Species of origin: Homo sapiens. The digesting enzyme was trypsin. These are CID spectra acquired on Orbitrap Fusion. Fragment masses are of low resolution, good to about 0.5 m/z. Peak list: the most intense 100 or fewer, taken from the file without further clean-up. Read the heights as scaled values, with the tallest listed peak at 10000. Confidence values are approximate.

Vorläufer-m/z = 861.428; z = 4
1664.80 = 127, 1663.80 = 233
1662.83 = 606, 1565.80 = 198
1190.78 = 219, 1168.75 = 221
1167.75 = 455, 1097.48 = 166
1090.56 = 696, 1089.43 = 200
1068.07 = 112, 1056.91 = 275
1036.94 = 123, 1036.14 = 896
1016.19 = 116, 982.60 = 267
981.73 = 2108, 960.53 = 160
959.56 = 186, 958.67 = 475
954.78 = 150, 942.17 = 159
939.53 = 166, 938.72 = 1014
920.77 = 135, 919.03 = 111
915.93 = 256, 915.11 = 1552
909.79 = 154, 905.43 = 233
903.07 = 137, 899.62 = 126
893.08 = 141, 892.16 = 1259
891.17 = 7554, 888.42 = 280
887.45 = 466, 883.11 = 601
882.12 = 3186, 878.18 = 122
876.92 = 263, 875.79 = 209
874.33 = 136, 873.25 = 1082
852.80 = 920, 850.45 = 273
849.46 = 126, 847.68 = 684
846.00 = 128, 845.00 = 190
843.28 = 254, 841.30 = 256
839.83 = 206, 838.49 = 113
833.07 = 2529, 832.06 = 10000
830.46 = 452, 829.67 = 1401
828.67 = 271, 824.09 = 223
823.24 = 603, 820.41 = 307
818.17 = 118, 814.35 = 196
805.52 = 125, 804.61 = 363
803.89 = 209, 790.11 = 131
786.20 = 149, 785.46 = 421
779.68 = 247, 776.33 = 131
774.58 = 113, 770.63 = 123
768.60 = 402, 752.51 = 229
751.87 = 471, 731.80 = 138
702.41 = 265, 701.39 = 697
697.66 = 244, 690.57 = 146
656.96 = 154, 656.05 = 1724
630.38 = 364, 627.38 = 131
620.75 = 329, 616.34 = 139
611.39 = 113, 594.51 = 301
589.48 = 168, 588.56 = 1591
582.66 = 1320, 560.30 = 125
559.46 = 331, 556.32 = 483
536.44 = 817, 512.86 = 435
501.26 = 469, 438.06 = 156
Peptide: [+229.1629]-K[+229.1629]QSHAASAAPQASSPPDYTMAWAEYYR (0.99)
Mods: a TMT 6/10/11-plex tag on the N-terminus and a TMT 6/10/11-plex tag on K1 | Elemental formula: C148[13C]8H230N38[15N]2O46S | Monoisotopic mass: 3441.6818 Da | Backbone bonds with an ion: 11 of 26 | Protein's organism: Homo sapiens | Neutral mass: 3441.683 Da | Order not fixed by the main ion series: K1-A9, P10-Q11, A12-S13, P15-Y18, T19-M20, Y26-R27
Annotation:
y(3): 501.26
b(14)-H2O^3+: 588.56
y(4): 630.38
b(9)^2+: 656.05
y(5): 701.39
y(5) isotope: 702.41
b(11)^2+: 768.60
y(13)^2+: 832.06
b(13)^2+: 847.68
b(14)-H2O^2+: 882.12
y(6): 887.45
y(6) isotope: 888.42
b(14)^2+: 891.17
b(22)^3+: 915.11
b(23)^3+: 938.72
y(7): 958.67
y(7) isotope: 959.56
b(24)^3+: 981.73
b(25)^3+: 1036.14
y(9): 1190.78
y(13): 1662.83
y(13) isotope: 1663.80